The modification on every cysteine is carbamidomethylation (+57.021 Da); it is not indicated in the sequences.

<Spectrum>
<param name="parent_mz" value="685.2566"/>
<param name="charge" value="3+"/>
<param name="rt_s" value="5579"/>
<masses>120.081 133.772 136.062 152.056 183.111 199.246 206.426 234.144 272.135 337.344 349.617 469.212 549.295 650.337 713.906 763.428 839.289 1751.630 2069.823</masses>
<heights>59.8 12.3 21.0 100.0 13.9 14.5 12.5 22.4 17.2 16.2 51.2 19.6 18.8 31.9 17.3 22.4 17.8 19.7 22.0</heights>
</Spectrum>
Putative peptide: RDS(ph)QS(ph)S(ph)NEFLTISDSK
Probability: 85%
Not ruled out: none found
Chemical formula: C74H123N22O40P3
Calculated monoisotopic mass: 2052.7480 Da
Backbone bonds with an ion: 5 of 15
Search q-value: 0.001
Matched peaks: 120.081: imm(F) | 234.144: y2 | 272.135: b2 | 469.212: b4-H3PO4 | 549.295: y5 | 650.337: y6 | 763.428: y7

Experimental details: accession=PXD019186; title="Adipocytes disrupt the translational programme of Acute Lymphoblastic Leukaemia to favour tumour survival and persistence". The biological source of the sample is Homo sapiens. Experimental condition: strain: Nalm-6; material: leukaemia cells isolated from co-culture; health: acute lymphoblastic leukaemia; medium: RPMI 1640 with 10% FBS; extract: phosphopeptides (TiO2 enrichment). The enzyme used for digestion was trypsin. The spectra were recorded on Q Exactive.